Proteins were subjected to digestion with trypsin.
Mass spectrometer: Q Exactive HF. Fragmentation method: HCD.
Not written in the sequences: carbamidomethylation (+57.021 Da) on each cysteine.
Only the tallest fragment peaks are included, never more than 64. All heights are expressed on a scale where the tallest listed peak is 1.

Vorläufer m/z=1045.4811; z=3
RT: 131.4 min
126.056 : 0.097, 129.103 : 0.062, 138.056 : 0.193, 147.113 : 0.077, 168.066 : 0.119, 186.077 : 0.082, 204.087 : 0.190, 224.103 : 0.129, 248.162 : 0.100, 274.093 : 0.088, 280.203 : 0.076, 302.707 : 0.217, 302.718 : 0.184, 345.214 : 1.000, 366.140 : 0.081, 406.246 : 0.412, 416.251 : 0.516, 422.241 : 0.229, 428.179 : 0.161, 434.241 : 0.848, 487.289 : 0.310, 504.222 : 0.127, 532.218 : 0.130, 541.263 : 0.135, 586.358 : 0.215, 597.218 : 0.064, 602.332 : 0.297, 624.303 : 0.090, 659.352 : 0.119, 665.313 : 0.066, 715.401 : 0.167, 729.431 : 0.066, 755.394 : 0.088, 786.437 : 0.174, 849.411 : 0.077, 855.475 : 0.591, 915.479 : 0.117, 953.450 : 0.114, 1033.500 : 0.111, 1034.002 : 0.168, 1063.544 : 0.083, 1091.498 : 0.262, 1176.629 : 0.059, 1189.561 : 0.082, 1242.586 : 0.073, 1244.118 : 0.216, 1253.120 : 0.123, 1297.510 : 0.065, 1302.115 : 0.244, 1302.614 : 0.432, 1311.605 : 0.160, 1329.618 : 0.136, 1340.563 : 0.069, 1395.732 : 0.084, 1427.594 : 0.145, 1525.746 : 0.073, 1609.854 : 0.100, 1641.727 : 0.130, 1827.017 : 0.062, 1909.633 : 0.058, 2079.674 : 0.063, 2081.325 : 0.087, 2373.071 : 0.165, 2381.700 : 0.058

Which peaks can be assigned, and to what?
- y1, 147.113
- y2, 248.162
- y3, 345.214
- y4, 416.251
- y5, 487.289
- y6, 586.358
- y7, 715.401
- y8, 786.437
- y9, 915.479
- y12, 1340.563
- y13, 1427.594
- y15, 1641.727
- y20²⁺, 1091.498
- y22²⁺, 1189.561
- y25²⁺, 1302.115
- b5, 532.218
- b10, 953.450
- y1-H2O, 129.103
- y12-H3PO4, 1242.586
- y13-H3PO4, 1329.618
- y13-H3PO4²⁺, 665.313
- y25-H3PO4²⁺, 1253.120
- b3-H3PO4, 224.103
- b5-H3PO4, 434.241
- b7-H3PO4, 602.332
- b8-H3PO4, 659.352
- b10-H3PO4, 855.475
- b15-H3PO4, 1395.732
- b17-H3PO4, 1609.854
- a5, 504.222
- internal PAGPV, 422.241
- internal PSQD, 428.179
- internal PSQDI, 541.263
- internal PVPSQD, 624.303
- y25²⁺ isotope, 1302.614

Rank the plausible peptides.
1. GS(+79.97)PPLPAGPVPSQDITLSS(+79.97)EEEAEVAAPTK (secure)